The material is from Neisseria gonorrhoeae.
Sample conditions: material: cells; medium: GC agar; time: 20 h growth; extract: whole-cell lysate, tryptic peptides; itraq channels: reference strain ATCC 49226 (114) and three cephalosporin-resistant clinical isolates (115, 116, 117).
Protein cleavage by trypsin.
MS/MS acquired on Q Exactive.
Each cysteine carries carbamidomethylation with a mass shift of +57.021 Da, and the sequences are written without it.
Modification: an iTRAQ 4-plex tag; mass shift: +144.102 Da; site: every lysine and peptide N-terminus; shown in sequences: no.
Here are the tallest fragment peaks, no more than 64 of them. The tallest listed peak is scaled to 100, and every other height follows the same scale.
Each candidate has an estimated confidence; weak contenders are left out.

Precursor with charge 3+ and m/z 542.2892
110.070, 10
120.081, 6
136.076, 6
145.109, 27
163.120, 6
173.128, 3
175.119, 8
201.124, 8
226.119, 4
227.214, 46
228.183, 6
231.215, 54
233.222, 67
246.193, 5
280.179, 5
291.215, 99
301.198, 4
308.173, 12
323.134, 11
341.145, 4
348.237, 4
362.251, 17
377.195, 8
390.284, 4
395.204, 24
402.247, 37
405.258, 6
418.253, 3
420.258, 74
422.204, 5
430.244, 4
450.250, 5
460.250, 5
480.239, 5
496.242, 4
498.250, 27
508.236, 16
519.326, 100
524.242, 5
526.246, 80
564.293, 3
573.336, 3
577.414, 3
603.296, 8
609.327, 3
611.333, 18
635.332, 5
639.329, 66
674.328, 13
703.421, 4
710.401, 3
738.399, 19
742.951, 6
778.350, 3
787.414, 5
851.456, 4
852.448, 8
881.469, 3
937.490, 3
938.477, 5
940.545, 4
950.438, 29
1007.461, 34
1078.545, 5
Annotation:
* 291.215 = y1 +K
* 420.258 = y2 +E
* 519.326 = y3 +V
* 308.173 = b1 +Y
* 395.204 = b2 +S
* 526.246 = b3 +M
* 639.329 = b4 +L
* 738.399 = b5 +V
* 950.438 = b7 +N(-nh3)D
* 1007.461 = b8 +G
* 402.247 = y2-H2O
* 377.195 = b2-H2O
* 508.236 = b3-H2O
* 280.179 = a1
* 498.250 = a3
* 611.333 = a4
* 710.401 = a5
* 136.076 = immonium Y
* 145.109 = cleaved tag
Proposed sequence: YSMLVN(-nh3)DGVVEK
Estimated confidence: 65%